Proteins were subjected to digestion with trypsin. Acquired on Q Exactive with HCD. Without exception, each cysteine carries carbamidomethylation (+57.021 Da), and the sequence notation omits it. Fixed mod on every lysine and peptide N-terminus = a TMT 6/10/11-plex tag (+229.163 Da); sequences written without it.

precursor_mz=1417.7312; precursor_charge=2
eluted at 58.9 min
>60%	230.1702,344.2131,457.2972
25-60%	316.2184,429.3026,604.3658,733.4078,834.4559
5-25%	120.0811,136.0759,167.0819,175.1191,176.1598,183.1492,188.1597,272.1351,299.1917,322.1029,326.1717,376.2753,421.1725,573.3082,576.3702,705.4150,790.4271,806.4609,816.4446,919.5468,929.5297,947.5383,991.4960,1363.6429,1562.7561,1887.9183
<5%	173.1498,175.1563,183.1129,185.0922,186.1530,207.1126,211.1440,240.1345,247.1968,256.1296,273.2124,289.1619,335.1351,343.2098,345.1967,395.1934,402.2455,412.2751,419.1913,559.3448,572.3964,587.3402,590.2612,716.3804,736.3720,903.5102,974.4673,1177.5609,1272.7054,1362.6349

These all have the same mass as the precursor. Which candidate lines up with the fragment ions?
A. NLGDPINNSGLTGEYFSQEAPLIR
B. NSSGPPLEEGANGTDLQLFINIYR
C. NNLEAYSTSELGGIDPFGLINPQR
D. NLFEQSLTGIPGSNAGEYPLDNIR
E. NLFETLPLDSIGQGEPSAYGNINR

E, peptide NLFETLPLDSIGQGEPSAYGNINR. Counting the matched b and y ions gives 3 for A, 2 for B, 2 for C, 6 for D and 17 for E.

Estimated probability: 99%
Annotated peaks: [(120.0811, "imm(F)"), (136.0759, "imm(Y)"), (167.0819, "int PS-H2O"), (175.1191, "y1"), (183.1492, "int LP-CO"), (185.0922, "int PS"), (211.1440, "int LP"), (230.1702, "whole tag"), (256.1296, "int PSA"), (272.1351, "y2-NH3"), (289.1619, "y2"), (316.2184, "a1"), (326.1717, "int PLD"), (335.1351, "int YGN"), (344.2131, "b1"), (402.2455, "y3"), (419.1913, "int PSAY"), (429.3026, "a2"), (457.2972, "b2"), (573.3082, "y5"), (576.3702, "a3"), (587.3402, "b3-NH3"), (590.2612, "int PSAYGN"), (604.3658, "b3"), (705.4150, "a4"), (716.3804, "b4-NH3"), (733.4078, "b4"), (736.3720, "y6"), (806.4609, "a5"), (816.4446, "b5-H2O"), (834.4559, "b5"), (919.5468, "a6"), (929.5297, "b6-H2O"), (947.5383, "b6"), (974.4673, "y9-NH3"), (991.4960, "y9"), (1177.5609, "y11"), (1272.7054, "b9"), (1362.6349, "y13"), (1363.6429, "y13 13C"), (1562.7561, "y15"), (1887.9183, "y18")]